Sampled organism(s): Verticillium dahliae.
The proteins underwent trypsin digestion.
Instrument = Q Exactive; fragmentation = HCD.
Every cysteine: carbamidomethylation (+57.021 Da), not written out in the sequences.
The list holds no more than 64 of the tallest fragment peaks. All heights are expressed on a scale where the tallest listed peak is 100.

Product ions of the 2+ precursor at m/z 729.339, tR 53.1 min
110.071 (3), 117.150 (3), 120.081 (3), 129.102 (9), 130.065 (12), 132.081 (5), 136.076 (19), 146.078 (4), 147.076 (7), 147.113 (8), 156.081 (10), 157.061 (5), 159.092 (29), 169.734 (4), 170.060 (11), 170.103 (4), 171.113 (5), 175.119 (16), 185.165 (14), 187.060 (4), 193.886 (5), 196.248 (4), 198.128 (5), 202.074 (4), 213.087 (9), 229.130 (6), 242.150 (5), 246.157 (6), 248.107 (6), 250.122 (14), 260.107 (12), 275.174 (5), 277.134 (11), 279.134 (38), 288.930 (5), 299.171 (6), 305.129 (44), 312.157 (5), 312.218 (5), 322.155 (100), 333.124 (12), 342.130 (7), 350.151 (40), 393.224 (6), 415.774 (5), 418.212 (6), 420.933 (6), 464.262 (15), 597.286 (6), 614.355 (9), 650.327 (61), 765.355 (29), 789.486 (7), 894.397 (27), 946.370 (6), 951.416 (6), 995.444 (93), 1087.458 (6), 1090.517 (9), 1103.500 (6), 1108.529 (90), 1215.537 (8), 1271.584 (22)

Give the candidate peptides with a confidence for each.
#1 WYITEDGEAFAR (very high)

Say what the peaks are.
120.08 immonium F, 136.08 immonium Y, 159.09 immonium W, 175.12 y1, 229.13 y2-NH3, 246.16 y2, 322.16 a2, 350.15 b2, 393.22 y3, 464.26 y4, 650.33 y6, 765.36 y7, 894.40 y8, 995.44 y9, 1090.52 y10-H2O, 1108.53 y10, 1271.58 y11

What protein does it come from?
Uncharacterized protein (BJF96_g5163, A0A2J8C3F8), residues 480 to 491; the same sequence is also encoded elsewhere (other genes: 1).

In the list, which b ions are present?
b2.

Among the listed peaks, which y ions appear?
y1, y2, y3, y4, y6, y7, y8, y9, y10 and y11.